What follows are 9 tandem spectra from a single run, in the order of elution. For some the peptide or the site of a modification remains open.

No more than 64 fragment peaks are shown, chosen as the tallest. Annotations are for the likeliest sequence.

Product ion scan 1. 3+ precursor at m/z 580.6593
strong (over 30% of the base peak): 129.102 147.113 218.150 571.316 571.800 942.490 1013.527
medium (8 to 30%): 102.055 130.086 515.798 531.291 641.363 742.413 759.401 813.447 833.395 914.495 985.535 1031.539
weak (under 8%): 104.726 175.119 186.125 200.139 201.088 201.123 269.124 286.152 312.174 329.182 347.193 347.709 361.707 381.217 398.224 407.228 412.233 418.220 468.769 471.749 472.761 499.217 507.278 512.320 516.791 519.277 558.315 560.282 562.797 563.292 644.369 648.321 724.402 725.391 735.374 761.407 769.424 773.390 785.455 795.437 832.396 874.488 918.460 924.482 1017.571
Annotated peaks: 147.113 = y1+ +K, 1017.571 = y9+, 312.174 = b5++, 361.707 = b6++ +V, 412.233 = b7++ +T, 468.769 = b8++ +L, 129.102 = y1-H2O+, 130.086 = y1-NH3+, 102.055 = E immonium
Plausible peptides:
1) KRSNHVTLVLESNNK at M+1	0.30
2) anything else	0.70

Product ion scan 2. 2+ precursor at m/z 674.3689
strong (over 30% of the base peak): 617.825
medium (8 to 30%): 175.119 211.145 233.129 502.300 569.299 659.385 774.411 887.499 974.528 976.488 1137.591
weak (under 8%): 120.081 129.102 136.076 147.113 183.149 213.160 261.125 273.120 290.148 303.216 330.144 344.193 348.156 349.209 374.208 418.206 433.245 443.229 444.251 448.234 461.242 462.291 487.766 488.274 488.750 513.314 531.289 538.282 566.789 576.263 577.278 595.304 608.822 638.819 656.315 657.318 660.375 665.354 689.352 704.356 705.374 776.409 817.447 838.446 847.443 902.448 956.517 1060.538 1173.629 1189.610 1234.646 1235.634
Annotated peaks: 175.119 = y1+ +R, 290.148 = y2+ +D, 418.206 = y3+ +Q, 531.289 = y4+ +L, 659.385 = y5+ +K, 774.411 = y6+ +D, 887.499 = y7+ +I, 444.251 = y7++, 974.528 = y8+ +S, 487.766 = y8++, 1137.591 = y9+ +Y, 569.299 = y9++, 1234.646 = y10+ +P, 617.825 = y10++, 211.145 = b2+ +IP, 374.208 = b3+ +Y, 461.242 = b4+ +S, 689.352 = b6+ +ID, 817.447 = b7+ +K, 273.120 = y2-NH3+, 956.517 = y8-H2O+, 608.822 = y10-H2O++, 443.229 = b4-H2O+, 183.149 = a2+, 433.245 = a4+, 233.129 = internal PY-CO, 261.125 = internal PY, 330.144 = internal PYS-H2O, 348.156 = internal PYS, 576.263 = internal PYSID, 136.076 = Y immonium
Plausible peptides:
1) IPYSIDKLQDR	0.99
Mods: none
Molecular formula: C60H98N16O19
Theoretical neutral mass: 1346.7194 Da
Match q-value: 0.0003

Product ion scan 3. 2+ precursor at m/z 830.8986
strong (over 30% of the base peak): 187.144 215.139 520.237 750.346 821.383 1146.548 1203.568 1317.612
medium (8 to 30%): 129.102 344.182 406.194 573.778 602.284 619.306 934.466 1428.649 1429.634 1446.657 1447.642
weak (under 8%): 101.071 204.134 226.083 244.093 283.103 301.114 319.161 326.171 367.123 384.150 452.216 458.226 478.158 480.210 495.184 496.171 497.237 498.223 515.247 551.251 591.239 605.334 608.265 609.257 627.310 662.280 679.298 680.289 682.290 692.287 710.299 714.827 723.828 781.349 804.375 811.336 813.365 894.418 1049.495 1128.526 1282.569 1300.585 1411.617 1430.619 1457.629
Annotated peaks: 204.134 = y2+ +KG, 319.161 = y3+ +D, 406.194 = y4+ +S, 520.237 = y5+ +N, 619.306 = y6+ +V, 750.346 = y7+ +M, 821.383 = y8+ +A, 934.466 = y9+ +L, 1049.495 = y10+ +D, 1146.548 = y11+ +P, 573.778 = y11++, 1203.568 = y12+ +G, 602.284 = y12++, 1317.612 = y13+ +N, 1446.657 = y14+ +E, 723.828 = y14++, 215.139 = b2+ +TI, 344.182 = b3+ +E, 458.226 = b4+ +N, 515.247 = b5+ +G, 1300.585 = y13-NH3+, 1428.649 = y14-H2O+, 1429.634 = y14-NH3+, 714.827 = y14-H2O++, 326.171 = b3-H2O+, 497.237 = b5-H2O+, 498.223 = b5-NH3+, 710.299 = b7-NH3+, 894.418 = b9-NH3+, 187.144 = a2+, 226.083 = internal EN-H2O, 244.093 = internal EN, 283.103 = internal ENG-H2O, 301.114 = internal ENG, 384.150 = internal NGPD
Plausible peptides:
1) TIENGPDLAMVNSDKG	0.99
Mods: none
Molecular formula: C68H113N19O27S
Theoretical neutral mass: 1659.7774 Da
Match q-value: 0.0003

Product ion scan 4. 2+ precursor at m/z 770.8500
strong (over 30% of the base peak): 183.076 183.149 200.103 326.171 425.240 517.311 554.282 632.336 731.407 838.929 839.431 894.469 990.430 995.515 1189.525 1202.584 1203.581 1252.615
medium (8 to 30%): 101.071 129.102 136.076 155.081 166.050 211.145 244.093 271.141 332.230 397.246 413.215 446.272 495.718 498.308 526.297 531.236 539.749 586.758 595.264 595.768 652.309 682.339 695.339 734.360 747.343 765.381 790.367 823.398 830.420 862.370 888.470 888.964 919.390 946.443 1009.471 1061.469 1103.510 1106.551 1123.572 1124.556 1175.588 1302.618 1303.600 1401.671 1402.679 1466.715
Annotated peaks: 695.339 = y5+, 823.398 = y6+ +Q, 1009.471 = y7+ +W, 101.071 = Q immonium, 136.076 = Y immonium
Plausible peptides:
1) LSDTDWQDEIYR	0.60
2) anything else	0.40

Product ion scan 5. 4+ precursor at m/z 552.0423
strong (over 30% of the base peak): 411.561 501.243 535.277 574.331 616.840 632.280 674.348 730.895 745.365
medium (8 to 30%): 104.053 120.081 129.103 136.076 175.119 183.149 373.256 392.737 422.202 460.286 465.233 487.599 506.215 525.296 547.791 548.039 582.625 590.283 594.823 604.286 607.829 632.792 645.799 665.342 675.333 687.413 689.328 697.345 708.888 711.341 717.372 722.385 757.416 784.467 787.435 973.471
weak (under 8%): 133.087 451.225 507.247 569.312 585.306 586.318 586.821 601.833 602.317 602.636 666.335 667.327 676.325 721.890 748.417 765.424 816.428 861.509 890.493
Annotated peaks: 175.119 = y1+ +R, 373.256 = y3+ +VV, 460.286 = y4+ +S, 574.331 = y5+ +N, 687.413 = y6+ +L, 784.467 = y7+ +P, 392.737 = y7++, 674.348 = y12++, 730.895 = y13++ +I, 787.435 = y14++ +I, 501.243 = b5+, 632.280 = b6+ +M, 745.365 = b7+ +I, 506.215 = b9++ +ID(+37.96), 604.286 = b11++ +PV, 711.341 = b13++ +TL, 816.428 = b15++ +PL, 665.342 = y12-H2O++, 721.890 = y13-H2O++, 722.385 = y13-NH3++, 645.799 = b12-H2O++, 717.372 = a7+, 547.791 = precursor-NH3++++, 104.053 = M immonium, 548.039 = precursor-NH3++++ 13C
Plausible peptides:
1) RAESGMIIDPVTLPLNSVVR plus a potassium ion in place of a proton (+37.956 Da), site not determined	0.90

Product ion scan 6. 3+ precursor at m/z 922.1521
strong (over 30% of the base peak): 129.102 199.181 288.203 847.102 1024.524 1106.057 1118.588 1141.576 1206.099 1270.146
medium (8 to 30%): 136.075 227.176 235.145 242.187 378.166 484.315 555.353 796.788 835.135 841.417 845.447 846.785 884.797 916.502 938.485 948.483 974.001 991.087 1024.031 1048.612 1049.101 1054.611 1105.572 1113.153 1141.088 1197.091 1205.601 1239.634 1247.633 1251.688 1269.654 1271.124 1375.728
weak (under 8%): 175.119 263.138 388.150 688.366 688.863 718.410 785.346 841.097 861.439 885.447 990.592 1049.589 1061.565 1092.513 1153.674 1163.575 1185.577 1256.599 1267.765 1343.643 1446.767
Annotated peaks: 175.119 = y1+ +R, 288.203 = y2+ +L, 948.483 = y8+, 1061.565 = y9+ +I, 1118.588 = y10+ +G, 1247.633 = y11+ +E, 1375.728 = y12+ +K, 688.366 = y12++, 1446.767 = y13+ +A, 1024.031 = y19++, 1141.088 = y21++ +AY, 1269.654 = y23++ +KE, 227.176 = b2+ +II, 484.315 = b4+ +KE, 555.353 = b5+ +A, 718.410 = b6+ +Y, 1205.601 = b11+, 1197.091 = y22-NH3++, 199.181 = a2+, 136.075 = Y immonium, 688.863 = y12++ 13C
Plausible peptides:
1) IIKEAYTAADELAKEGISCEIIDLR	0.90

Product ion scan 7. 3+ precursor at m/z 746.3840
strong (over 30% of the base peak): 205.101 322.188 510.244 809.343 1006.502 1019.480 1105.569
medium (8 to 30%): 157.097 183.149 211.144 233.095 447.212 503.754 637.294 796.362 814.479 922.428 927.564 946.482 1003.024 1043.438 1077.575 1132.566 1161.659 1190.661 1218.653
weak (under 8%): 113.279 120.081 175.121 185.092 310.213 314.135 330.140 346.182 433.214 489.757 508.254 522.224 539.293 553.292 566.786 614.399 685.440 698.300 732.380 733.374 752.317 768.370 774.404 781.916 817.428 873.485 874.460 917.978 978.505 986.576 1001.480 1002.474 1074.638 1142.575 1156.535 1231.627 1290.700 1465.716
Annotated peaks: none
Plausible peptides: no reliable match

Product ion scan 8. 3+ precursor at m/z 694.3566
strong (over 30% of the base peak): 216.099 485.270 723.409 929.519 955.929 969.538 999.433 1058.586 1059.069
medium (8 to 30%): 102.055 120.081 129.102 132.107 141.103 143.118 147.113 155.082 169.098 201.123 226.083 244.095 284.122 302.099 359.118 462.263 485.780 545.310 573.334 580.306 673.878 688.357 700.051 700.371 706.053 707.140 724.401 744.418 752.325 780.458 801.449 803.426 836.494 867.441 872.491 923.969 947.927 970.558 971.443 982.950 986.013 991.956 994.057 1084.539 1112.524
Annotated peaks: 573.334 = y5+, 688.357 = y6+ +D, 801.449 = y7+ +L, 872.491 = y8+ +A, 969.538 = y9+ +P, 485.270 = y9++, 867.441 = y16++, 923.969 = y17++ +I, 999.433 = b9+, 1112.524 = b10+ +I, 971.443 = a9+, 102.055 = E immonium, 120.081 = F immonium
Plausible peptides:
1) FSIEGNESLIPALDAVVER with a sodium ion in place of a proton (+21.982 Da); the site is not settled	0.40
2) anything else	0.60

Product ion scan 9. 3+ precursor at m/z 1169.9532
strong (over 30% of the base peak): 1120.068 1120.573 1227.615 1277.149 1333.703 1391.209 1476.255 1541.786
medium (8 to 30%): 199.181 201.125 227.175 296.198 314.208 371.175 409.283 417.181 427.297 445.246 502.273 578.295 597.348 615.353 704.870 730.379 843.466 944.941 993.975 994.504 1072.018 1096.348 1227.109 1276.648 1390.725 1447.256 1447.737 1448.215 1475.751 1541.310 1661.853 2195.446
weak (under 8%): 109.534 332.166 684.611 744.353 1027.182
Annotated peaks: 578.295 = y6+, 1120.068 = y22++, 1227.109 = y24++ +DV, 1276.648 = y25++ +V, 1390.725 = y27++ +DI, 1447.256 = y28++ +L, 1475.751 = y29++ +G, 227.175 = b2+ +LI, 314.208 = b3+ +S, 427.297 = b4+ +L, 615.353 = b6+ +MG, 843.466 = b8+ +LD, 201.125 = y2-NH3+, 296.198 = b3-H2O+, 409.283 = b4-H2O+, 597.348 = b6-H2O+, 199.181 = a2+, 332.166 = internal SLM, 417.181 = internal MGLD, 445.246 = internal ISLM, 1120.573 = y22++ 13C, 1227.615 = y24++ 13C, 1476.255 = y29++ 13C
Plausible peptides:
1) LISLMGLDIVDVPGVTVNRFCSSGIETIGMATAK	0.90

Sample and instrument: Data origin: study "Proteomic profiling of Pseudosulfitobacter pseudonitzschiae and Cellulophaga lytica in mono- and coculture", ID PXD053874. Organisms in this study: Cellulophaga lytica and Pseudosulfitobacter pseudonitzschiae. The study examines how coculture on agar affects the proteomes of the marine bacteria Pseudosulfitobacter pseudonitzschiae SW and Cellulophaga lytica PlyA2, which interact through microbial hitchhiking. Monocultures of each strain and cocultures were grown on rich marine agar, with four biological replicate plates per condition, and analysed by label-free shotgun proteomics. Sample details: material: cells from agar colonies; medium: RMAR agar (1.2% agar). The digest was prepared with trypsin. Spectra were recorded on Orbitrap Exploris 480 using HCD fragmentation.